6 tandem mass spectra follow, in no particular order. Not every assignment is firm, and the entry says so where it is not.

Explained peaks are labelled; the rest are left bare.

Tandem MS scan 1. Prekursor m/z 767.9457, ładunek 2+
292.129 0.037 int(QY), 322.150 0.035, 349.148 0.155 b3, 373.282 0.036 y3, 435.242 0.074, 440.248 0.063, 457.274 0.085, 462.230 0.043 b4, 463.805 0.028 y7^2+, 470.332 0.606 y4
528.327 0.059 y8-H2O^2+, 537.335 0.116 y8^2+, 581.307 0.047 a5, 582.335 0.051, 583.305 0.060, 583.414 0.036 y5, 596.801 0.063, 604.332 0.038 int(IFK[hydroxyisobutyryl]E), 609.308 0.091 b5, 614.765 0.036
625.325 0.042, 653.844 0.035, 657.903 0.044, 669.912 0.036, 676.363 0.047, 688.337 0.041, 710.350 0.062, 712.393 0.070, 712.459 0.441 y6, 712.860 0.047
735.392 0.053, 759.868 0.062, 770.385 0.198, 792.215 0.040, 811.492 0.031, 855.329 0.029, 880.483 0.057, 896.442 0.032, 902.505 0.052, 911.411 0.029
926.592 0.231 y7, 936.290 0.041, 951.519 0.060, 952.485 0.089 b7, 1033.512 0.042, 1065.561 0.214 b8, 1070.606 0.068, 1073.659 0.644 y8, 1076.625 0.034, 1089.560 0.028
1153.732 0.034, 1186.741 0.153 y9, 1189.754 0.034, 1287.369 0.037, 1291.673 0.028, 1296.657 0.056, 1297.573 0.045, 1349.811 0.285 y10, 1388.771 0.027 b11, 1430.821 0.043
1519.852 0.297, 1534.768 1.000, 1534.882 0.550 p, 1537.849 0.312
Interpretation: GQYIFK[hydroxyisobutyryl]EIPLLK, probability 90%
Modified residues: hydroxyisobutyrylation on K6 | Chemical formula: C75H119N15O19 | Calculated monoisotopic mass: 1533.8807 Da

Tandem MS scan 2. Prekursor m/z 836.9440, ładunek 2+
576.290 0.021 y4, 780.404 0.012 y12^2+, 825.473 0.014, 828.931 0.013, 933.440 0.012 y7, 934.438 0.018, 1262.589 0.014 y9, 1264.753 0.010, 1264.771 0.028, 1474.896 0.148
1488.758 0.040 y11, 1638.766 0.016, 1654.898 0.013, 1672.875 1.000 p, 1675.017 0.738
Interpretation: IALIDK[hydroxyisobutyryl]YGHHTYR, probability 35%

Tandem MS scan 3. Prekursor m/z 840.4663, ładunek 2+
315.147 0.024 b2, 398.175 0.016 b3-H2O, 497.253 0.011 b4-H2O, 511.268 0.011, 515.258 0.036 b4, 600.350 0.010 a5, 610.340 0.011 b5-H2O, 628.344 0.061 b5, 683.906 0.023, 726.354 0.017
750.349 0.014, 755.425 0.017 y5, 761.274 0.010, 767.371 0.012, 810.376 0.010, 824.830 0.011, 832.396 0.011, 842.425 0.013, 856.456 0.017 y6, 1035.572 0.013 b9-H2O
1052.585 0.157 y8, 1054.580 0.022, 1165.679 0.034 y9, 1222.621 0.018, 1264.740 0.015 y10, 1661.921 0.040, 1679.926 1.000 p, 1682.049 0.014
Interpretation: WQTVLPVTQK[hydroxyisobutyryl]HTR, probability 80%

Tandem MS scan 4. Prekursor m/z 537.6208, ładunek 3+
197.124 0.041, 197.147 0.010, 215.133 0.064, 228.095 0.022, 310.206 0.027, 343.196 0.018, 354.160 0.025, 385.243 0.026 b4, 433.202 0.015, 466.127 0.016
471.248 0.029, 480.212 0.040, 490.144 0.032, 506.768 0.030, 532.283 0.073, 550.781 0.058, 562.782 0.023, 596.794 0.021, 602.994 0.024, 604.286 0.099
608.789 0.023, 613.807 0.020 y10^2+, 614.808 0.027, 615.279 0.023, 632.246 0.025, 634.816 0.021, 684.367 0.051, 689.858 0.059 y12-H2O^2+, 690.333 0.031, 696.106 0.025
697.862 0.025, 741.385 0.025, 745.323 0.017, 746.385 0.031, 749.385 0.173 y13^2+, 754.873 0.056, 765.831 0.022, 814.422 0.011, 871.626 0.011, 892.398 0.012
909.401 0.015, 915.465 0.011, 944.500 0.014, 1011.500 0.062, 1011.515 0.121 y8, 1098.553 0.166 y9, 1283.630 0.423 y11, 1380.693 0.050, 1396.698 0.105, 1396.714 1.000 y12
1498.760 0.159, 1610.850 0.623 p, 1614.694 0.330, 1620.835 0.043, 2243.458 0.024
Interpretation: ITIGQSPTEK[hydroxyisobutyryl]GHTR, probability 85%
Modified residues: hydroxyisobutyrylation on K10 | Chemical formula: C68H115N21O24 | Calculated monoisotopic mass: 1609.8424 Da

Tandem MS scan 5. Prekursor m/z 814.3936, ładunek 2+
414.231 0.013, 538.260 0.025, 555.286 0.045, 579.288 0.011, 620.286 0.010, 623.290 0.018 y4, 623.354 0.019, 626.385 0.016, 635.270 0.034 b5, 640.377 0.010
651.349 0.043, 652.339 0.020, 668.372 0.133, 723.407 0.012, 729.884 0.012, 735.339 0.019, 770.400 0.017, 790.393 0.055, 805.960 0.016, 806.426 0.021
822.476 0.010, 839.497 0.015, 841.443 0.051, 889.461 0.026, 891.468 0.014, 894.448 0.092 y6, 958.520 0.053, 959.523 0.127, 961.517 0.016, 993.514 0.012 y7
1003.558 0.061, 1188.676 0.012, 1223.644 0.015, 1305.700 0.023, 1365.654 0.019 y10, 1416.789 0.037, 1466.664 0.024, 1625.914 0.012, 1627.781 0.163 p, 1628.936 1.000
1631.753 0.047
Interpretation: VYEDQVGK[hydroxyisobutyryl]FDWR, probability 40%

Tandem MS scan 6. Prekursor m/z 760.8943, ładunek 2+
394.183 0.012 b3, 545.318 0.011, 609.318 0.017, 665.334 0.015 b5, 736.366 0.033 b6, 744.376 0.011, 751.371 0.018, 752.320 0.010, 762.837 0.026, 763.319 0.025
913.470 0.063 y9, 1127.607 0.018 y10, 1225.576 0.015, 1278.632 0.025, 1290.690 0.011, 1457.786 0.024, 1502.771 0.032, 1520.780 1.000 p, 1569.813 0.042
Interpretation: M[Oxidation]FVK[hydroxyisobutyryl]GAPEGVIDR, probability 40%

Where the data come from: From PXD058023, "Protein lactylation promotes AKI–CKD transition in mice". Sampled organism(s): Mus musculus. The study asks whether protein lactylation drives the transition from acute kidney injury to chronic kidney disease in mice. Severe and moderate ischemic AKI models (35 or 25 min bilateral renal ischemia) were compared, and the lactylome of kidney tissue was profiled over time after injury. The proteins were cleaved with trypsin. What were the spectra measured on? timsTOF Pro. These are deconvoluted peaks, so an ion of higher charge, the precursor included, can appear at its 1+ m/z.